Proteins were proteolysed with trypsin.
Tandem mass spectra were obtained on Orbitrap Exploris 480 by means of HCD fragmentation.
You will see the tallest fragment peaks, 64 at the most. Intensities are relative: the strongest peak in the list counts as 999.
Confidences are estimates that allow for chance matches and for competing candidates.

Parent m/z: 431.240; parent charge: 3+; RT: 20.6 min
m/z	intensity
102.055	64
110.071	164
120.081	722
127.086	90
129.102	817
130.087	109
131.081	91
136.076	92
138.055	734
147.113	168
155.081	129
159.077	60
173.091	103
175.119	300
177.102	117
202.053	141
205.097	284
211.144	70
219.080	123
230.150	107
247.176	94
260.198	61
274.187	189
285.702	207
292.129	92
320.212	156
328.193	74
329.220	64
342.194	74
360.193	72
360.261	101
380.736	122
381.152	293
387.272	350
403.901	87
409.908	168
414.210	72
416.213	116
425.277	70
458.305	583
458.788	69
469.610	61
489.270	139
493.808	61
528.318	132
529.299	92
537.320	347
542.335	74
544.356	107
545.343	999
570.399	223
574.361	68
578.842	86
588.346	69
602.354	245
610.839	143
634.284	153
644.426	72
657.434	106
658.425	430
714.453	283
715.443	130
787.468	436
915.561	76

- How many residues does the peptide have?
  A total of 12 residues.

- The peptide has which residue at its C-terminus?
  Arginine, written R.

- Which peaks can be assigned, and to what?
  y1+ at 175.12; y2+ at 274.19; y3+ at 387.27; y4+ at 458.31; y5+ at 545.34; y6+ at 658.43; y7+ at 787.47; y8+ at 915.56; y9++ at 493.81; y10++ at 537.32; y11++ at 610.84; b2+ at 219.08; b6+ at 634.28; y5-NH3+ at 528.32; y11-CH4SO++ at 578.84; b2-CH4SO+ at 155.08; precursor-CH4SO+++ at 409.91; internal SAKE at 416.21; imm. E at 102.06

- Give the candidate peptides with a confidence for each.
  1) AM(ox)SAKELSALVR: high

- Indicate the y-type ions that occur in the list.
  y1, y2, y3, y4, y5, y6, y7, y8, y9, y10 and y11.